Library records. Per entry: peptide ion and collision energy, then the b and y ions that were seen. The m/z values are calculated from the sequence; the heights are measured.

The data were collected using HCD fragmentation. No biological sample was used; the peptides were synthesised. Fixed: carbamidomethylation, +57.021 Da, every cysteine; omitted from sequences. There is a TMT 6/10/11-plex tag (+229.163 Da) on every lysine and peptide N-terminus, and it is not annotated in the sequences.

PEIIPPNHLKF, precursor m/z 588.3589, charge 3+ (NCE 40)
387.247   8% (y4++)
444.269   2% (y5++)
456.266   61% (b2)
492.795   5% (y6++)
523.344   51% (y2)
564.324   2% (b8++)
569.350   100% (b3)
636.428   32% (y3)
682.434   87% (b4)
773.487   13% (y4)
779.486   2% (b5)
887.530   7% (y5)
984.583   11% (y6)
990.582   10% (b7)
1081.636   7% (y7)

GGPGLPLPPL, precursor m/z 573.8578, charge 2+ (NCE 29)
229.155   13% (y2)
326.207   100% (y3)
498.287   2% (b4)
536.344   2% (y5)
611.371   22% (b5)
708.424   3% (b6)
821.508   69% (b7)

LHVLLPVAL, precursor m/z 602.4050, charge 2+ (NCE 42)
132.102   7% (y1)
203.139   9% (y2)
302.207   1% (y3)
343.254   21% (b1)
346.736   36% (b4++)
399.260   6% (y4)
403.279   10% (b5++)
451.805   2% (b6++)
480.313   100% (b2)
579.382   74% (b3)
692.466   48% (b4)
805.550   18% (b5)

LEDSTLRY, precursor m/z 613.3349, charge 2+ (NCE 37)
182.081   13% (y1)
338.182   5% (y2)
343.254   18% (b1)
451.266   6% (y3)
472.297   19% (b2)
522.798   29% (b7++)
587.324   100% (b3)
639.346   84% (y5)
674.356   30% (b4)
754.373   17% (y6)
775.404   75% (b5)
883.416   23% (y7)
888.488   32% (b6)

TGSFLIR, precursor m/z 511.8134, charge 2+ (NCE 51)
175.119   88% (y1)
288.203   10% (y2)
331.218   13% (b1)
388.239   23% (b2)
401.287   4% (y3)
475.271   100% (b3)
548.355   3% (y4)
622.340   31% (b4)
635.388   2% (y5)
692.409   4% (y6)
735.424   3% (b5)

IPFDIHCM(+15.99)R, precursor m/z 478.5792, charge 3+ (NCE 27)
175.119   2% (y1)
310.126   50% (y4++)
322.154   2% (y2)
343.254   31% (b1)
366.668   100% (y5++)
424.181   3% (y6++)
476.776   11% (b6++)
482.185   31% (y3)
546.242   8% (y8++)
556.792   3% (b7++)
587.375   6% (b3)
619.244   20% (y4)
702.402   96% (b4)
732.328   2% (y5)
815.486   17% (b5)
847.355   2% (y6)

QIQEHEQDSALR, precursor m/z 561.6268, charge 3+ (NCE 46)
175.119   48% (y1)
288.203   6% (y2)
358.229   100% (b1)
359.240   23% (y3)
433.240   10% (b5++)
446.272   49% (y4)
471.313   58% (b2)
478.233   2% (y8++)
497.761   6% (b6++)
561.299   11% (y5)
561.791   2% (b7++)
599.371   51% (b3)
619.304   3% (b8++)
689.358   16% (y6)
728.414   36% (b4)
818.400   16% (y7)
865.473   2% (b5)
955.459   4% (y8)
1084.502   2% (y9)

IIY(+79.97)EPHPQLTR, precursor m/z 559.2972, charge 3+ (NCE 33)
175.119   11% (y1)
276.167   2% (y2)
307.685   15% (y5++)
343.254   8% (b1)
376.214   5% (y6++)
389.251   6% (y3)
424.741   20% (y7++)
456.338   9% (b2)
517.309   4% (y4)
531.765   20% (b6++)
614.362   100% (y5)
644.320   3% (b8++)
667.319   5% (y10++)
699.368   6% (b3)
700.862   2% (b9++)
828.411   35% (b4)
848.474   5% (y7)
925.463   4% (b5)
1062.522   3% (b6)